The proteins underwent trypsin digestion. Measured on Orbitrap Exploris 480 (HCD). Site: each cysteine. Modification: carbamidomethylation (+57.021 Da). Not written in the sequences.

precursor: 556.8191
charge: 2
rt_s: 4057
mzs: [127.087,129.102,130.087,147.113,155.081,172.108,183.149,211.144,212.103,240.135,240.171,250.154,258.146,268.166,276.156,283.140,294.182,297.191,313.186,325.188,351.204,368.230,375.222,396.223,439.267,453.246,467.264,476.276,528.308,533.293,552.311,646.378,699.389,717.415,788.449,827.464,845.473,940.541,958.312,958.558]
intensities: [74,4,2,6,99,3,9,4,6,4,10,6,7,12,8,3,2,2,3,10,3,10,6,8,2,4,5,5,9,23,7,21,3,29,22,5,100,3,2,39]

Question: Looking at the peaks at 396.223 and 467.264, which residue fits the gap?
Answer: The difference is 71.041, which corresponds to alanine (A), residue mass 71.037.

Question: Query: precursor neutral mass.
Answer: Applying (m/z − 1.00728) × 2 yields 1111.624 Da.

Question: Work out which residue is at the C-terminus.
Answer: Lysine, written K.

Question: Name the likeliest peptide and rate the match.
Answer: GPLGAALGTVEK
Confidence: 0.99

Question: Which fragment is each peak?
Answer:
| m/z | ion |
|---|---|
| 147.113 | y1 +K |
| 276.156 | y2 +E |
| 375.222 | y3 +V |
| 476.276 | y4 +T |
| 533.293 | y5 +G |
| 646.378 | y6 +L |
| 717.415 | y7 +A |
| 788.449 | y8 +A |
| 845.473 | y9 +G |
| 958.558 | y10 +L |
| 528.308 | y11 2+ +P |
| 155.081 | b2 +GP |
| 268.166 | b3 +L |
| 325.188 | b4 +G |
| 396.223 | b5 +A |
| 467.264 | b6 +A |
| 129.102 | y1-H2O |
| 130.087 | y1-NH3 |
| 258.146 | y2-H2O |
| 827.464 | y9-H2O |
| 940.541 | y10-H2O |
| 250.154 | b3-H2O |
| 127.087 | a2 |
| 240.171 | a3 |
| 297.191 | a4 |
| 368.230 | a5 |
| 439.267 | a6 |
| 183.149 | internal PL-CO |
| 211.144 | internal PL |
| 313.186 | internal LGAA |